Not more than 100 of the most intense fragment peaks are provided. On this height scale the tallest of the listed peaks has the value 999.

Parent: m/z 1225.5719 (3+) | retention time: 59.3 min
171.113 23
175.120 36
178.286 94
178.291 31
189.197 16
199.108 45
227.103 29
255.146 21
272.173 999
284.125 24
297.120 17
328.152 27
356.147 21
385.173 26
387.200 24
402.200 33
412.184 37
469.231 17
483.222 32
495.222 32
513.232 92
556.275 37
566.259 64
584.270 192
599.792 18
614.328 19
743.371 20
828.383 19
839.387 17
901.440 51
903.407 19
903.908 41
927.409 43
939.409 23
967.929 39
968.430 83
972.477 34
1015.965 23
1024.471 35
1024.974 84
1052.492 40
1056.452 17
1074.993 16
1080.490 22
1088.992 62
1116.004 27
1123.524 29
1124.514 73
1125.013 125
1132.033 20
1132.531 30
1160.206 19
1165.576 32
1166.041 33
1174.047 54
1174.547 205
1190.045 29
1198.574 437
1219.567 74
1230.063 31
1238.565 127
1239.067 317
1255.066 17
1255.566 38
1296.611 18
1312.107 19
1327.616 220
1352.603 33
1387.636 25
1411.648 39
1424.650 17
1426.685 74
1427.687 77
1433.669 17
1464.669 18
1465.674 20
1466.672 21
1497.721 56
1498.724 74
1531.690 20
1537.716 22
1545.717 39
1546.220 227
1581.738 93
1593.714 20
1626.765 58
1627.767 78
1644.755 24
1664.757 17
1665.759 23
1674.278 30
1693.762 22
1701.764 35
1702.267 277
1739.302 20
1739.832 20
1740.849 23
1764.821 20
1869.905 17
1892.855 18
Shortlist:
#1 TPEGQAPEEIIMDQHEEIEAVEPEASAEQVDPR picked at isotope +1 (prob. 85%)
Calculated mass: 3672.6737 Da | Backbone bonds with an ion: 24 of 32 | Protein: Protein GrpE (grpE, Q7ABI1) | Protein's organism: Escherichia coli | Precursor neutral mass: 3673.694 Da (M+1 peak)
Marked peaks:
m/z 171.113: a2
m/z 175.120: y1
m/z 199.108: b2
m/z 227.103: int PE
m/z 255.146: y2-NH3
m/z 272.173: y2
m/z 284.125: int PEG
m/z 328.152: b3
m/z 356.147: int PEE
m/z 385.173: b4
m/z 387.200: y3
m/z 412.184: int PEGQ
m/z 469.231: int PEEI
m/z 483.222: int PEGQA
m/z 495.222: b5-H2O
m/z 513.232: b5
m/z 556.275: a6
m/z 566.259: b6-H2O
m/z 584.270: b6
m/z 599.792: y11 2+
m/z 614.328: y5
m/z 743.371: y6
m/z 901.440: y8
m/z 903.407: b16 2+
m/z 903.908: b16 2+ isotope
m/z 939.409: b9
m/z 967.929: b17 2+
m/z 968.430: b17 2+ isotope
m/z 972.477: y9
m/z 1015.965: b18-NH3 2+
m/z 1024.471: b18 2+
m/z 1024.974: b18 2+ isotope
m/z 1052.492: b10
m/z 1088.992: b19 2+
m/z 1116.004: b20-NH3 2+
m/z 1123.524: y20-NH3 2+
m/z 1124.514: b20 2+
m/z 1125.013: b20 2+ isotope
m/z 1132.033: y20 2+
m/z 1132.531: y20 2+ isotope
m/z 1165.576: b11
m/z 1174.047: b21 2+
m/z 1174.547: b21 2+ isotope
m/z 1198.574: y11
m/z 1219.567: precursor-NH3 3+
m/z 1230.063: b22-NH3 2+
m/z 1238.565: b22 2+
m/z 1239.067: b22 2+ isotope
m/z 1255.066: y22 2+
m/z 1255.566: y22 2+ isotope
m/z 1296.611: b12
m/z 1327.616: y12
m/z 1411.648: b13
m/z 1426.685: y13
m/z 1427.687: y13 isotope
m/z 1497.721: y14
m/z 1498.724: y14 isotope
m/z 1545.717: y27 2+
m/z 1546.220: y27 2+ isotope
m/z 1626.765: y15
m/z 1627.767: y15 isotope
m/z 1701.764: b31 2+
m/z 1702.267: b31 2+ isotope

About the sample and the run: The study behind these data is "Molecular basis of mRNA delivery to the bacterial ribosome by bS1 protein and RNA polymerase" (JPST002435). Source organism: Escherichia coli. Sample conditions: fraction: peptide SEC fraction 7. Digestion protease: trypsin. The peptide ions were fragmented by HCD; the mass spectrometer was Orbitrap Fusion Lumos.